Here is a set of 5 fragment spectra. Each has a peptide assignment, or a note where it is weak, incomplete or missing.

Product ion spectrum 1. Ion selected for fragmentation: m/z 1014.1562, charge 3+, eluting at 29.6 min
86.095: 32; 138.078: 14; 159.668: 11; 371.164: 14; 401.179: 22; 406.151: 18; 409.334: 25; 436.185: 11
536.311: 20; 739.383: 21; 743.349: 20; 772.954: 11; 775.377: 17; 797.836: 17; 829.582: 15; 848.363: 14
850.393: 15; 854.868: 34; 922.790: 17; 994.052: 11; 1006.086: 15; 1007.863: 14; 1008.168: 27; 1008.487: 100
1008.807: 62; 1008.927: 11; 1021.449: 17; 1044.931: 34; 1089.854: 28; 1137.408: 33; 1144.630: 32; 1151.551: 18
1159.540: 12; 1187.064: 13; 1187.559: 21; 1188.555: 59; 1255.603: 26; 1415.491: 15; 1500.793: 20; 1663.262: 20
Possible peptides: no confident match
Observed mass: 3039.447 Da

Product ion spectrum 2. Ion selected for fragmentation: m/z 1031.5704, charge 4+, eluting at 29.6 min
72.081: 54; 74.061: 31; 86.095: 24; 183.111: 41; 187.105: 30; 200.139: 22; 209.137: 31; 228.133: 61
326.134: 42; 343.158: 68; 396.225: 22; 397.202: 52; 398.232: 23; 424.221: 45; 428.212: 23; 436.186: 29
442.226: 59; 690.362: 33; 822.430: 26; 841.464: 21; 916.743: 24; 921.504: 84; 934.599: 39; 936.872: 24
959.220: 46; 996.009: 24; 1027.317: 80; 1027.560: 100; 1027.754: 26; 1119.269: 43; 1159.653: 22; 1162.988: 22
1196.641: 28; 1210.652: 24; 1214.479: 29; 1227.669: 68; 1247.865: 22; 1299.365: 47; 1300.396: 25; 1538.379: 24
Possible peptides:
1) QVDVPTQTGAFGILAAHVPTLQVLRPGLVVVHAEDGTTSK isolated at M+1 (long shot, 30%)
Observed mass: 4122.252 Da (M+1 peak)
Matched peaks:
72.081: 54 "immonium V"; 74.061: 31 "y1(2+)"; 86.095: 24 "immonium L/I"; 183.111: 41 "?"; 187.105: 30 "?"; 200.139: 22 "a2"; 209.137: 31 "?"; 228.133: 61 "b2"
326.134: 42 "b3-NH3"; 343.158: 68 "b3"; 396.225: 22 "?"; 397.202: 52 "?"; 398.232: 23 "?"; 424.221: 45 "b4-H2O"; 428.212: 23 "int PTQT"; 436.186: 29 "?"
442.226: 59 "b4"; 690.362: 33 "?"; 822.430: 26 "?"; 841.464: 21 "?"; 916.743: 24 "?"; 921.504: 84 "?"; 934.599: 39 "?"; 936.872: 24 "y27(3+)"
959.220: 46 "?"; 996.009: 24 "?"; 1027.317: 80 "?"; 1027.560: 100 "?"; 1027.754: 26 "?"; 1119.269: 43 "?"; 1159.653: 22 "?"; 1162.988: 22 "?"
1196.641: 28 "?"; 1210.652: 24 "b35(3+)"; 1214.479: 29 "?"; 1227.669: 68 "y36(3+)"; 1247.865: 22 "?"; 1299.365: 47 "?"; 1300.396: 25 "?"; 1538.379: 24 "?"

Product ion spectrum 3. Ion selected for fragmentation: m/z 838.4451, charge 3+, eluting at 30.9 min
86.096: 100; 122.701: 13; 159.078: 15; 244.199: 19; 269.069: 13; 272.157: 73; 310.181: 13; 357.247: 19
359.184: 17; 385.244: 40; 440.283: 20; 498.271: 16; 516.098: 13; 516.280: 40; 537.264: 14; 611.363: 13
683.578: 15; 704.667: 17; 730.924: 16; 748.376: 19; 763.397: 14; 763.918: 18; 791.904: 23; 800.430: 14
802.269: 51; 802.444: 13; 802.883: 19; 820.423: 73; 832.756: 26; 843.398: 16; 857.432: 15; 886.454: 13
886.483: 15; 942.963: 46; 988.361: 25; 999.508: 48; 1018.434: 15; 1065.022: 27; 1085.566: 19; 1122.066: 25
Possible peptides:
1) TGILMLNM[+15.9949]GGPETLGEVHVFLLR (long shot, 20%)
2) TGILMLNMGGPETLGEVH[+15.9949]VFLLR (long shot, 10%)
3) TGILMLNMGGP[+15.9949]ETLGEVHVFLLR (long shot, 5%)
Positional isomers that this scan does not fully resolve.
Observed mass: 2512.313 Da
Matched peaks for the first candidate:
86.096: 100 "immonium L/I"; 122.701: 13 "?"; 159.078: 15 "b2"; 244.199: 19 "?"; 269.069: 13 "?"; 272.157: 73 "b3"; 310.181: 13 "?"; 357.247: 19 "a4"
359.184: 17 "?"; 385.244: 40 "b4"; 440.283: 20 "?"; 498.271: 16 "b5-H2O"; 516.098: 13 "?"; 516.280: 40 "b5"; 537.264: 14 "?"; 611.363: 13 "b6-H2O"
683.578: 15 "?"; 704.667: 17 "?"; 730.924: 16 "?"; 748.376: 19 "?"; 763.397: 14 "?"; 763.918: 18 "?"; 791.904: 23 "?"; 800.430: 14 "?"
802.269: 51 "?"; 802.444: 13 "?"; 802.883: 19 "?"; 820.423: 73 "?"; 832.756: 26 "p-NH3(3+)"; 843.398: 16 "?"; 857.432: 15 "?"; 886.454: 13 "?"
886.483: 15 "?"; 942.963: 46 "y17(2+)"; 988.361: 25 "?"; 999.508: 48 "y18(2+)"; 1018.434: 15 "?"; 1065.022: 27 "y19(2+)"; 1085.566: 19 "?"; 1122.066: 25 "?"

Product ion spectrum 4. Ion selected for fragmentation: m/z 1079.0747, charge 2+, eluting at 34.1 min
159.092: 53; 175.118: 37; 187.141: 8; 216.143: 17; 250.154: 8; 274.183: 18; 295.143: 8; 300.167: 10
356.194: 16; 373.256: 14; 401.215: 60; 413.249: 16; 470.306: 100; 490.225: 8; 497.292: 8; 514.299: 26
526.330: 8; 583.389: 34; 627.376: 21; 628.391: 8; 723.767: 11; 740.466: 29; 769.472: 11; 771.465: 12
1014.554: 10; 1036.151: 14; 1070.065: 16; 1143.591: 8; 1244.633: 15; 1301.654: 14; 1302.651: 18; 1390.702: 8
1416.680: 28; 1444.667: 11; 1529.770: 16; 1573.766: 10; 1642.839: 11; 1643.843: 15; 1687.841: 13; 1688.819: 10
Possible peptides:
1) TLWTVLDAIDQMWLPVVR isolated at M+1 (toss-up, 55%)
Observed mass: 2156.135 Da (M+1 peak)
Matched peaks:
159.092: 53 "immonium W"; 175.118: 37 "y1"; 187.141: 8 "a2"; 216.143: 17 "?"; 250.154: 8 "?"; 274.183: 18 "y2"; 295.143: 8 "?"; 300.167: 10 "int LW"
356.194: 16 "?"; 373.256: 14 "y3"; 401.215: 60 "b3"; 413.249: 16 "?"; 470.306: 100 "y4"; 490.225: 8 "?"; 497.292: 8 "?"; 514.299: 26 "?"
526.330: 8 "?"; 583.389: 34 "y5"; 627.376: 21 "?"; 628.391: 8 "?"; 723.767: 11 "?"; 740.466: 29 "?"; 769.472: 11 "y6"; 771.465: 12 "?"
1014.554: 10 "?"; 1036.151: 14 "?"; 1070.065: 16 "p-NH3(2+)"; 1143.591: 8 "y9"; 1244.633: 15 "?"; 1301.654: 14 "?"; 1302.651: 18 "?"; 1390.702: 8 "?"
1416.680: 28 "?"; 1444.667: 11 "?"; 1529.770: 16 "?"; 1573.766: 10 "b13"; 1642.839: 11 "?"; 1643.843: 15 "?"; 1687.841: 13 "?"; 1688.819: 10 "?"

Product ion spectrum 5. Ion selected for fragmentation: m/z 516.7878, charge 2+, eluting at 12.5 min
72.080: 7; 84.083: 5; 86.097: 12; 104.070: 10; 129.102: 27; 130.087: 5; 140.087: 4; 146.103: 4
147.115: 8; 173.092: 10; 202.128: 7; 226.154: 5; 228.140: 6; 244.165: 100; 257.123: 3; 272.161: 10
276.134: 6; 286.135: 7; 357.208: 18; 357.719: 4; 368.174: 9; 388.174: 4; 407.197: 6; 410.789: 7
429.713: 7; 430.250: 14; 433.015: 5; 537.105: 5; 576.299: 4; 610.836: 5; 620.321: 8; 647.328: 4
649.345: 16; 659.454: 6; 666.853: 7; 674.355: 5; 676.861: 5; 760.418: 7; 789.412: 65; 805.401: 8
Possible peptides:
1) TAVLASVENK isolated at M+1 (likely, 80%)
2) VKEFGIDPK (long shot, 5%)
Another sequence also explains some of the peaks.
Observed mass: 1031.561 Da (M+1 peak)
Matched peaks for the first candidate:
72.080: 7 "immonium V"; 84.083: 5 "?"; 86.097: 12 "immonium L/I"; 104.070: 10 "?"; 129.102: 27 "y1-H2O"; 130.087: 5 "y1-NH3"; 140.087: 4 "?"; 146.103: 4 "?"
147.115: 8 "y1"; 173.092: 10 "b2"; 202.128: 7 "?"; 226.154: 5 "?"; 228.140: 6 "?"; 244.165: 100 "a3"; 257.123: 3 "?"; 272.161: 10 "b3"
276.134: 6 "?"; 286.135: 7 "?"; 357.208: 18 "?"; 357.719: 4 "?"; 368.174: 9 "?"; 388.174: 4 "?"; 407.197: 6 "?"; 410.789: 7 "?"
429.713: 7 "?"; 430.250: 14 "y8(2+)"; 433.015: 5 "?"; 537.105: 5 "?"; 576.299: 4 "y5"; 610.836: 5 "?"; 620.321: 8 "?"; 647.328: 4 "y6"
649.345: 16 "?"; 659.454: 6 "?"; 666.853: 7 "?"; 674.355: 5 "?"; 676.861: 5 "?"; 760.418: 7 "y7"; 789.412: 65 "?"; 805.401: 8 "?"

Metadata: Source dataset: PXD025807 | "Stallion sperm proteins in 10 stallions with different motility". Organism: Equus caballus. Enzyme: trypsin. The peptide ions were fragmented by CID.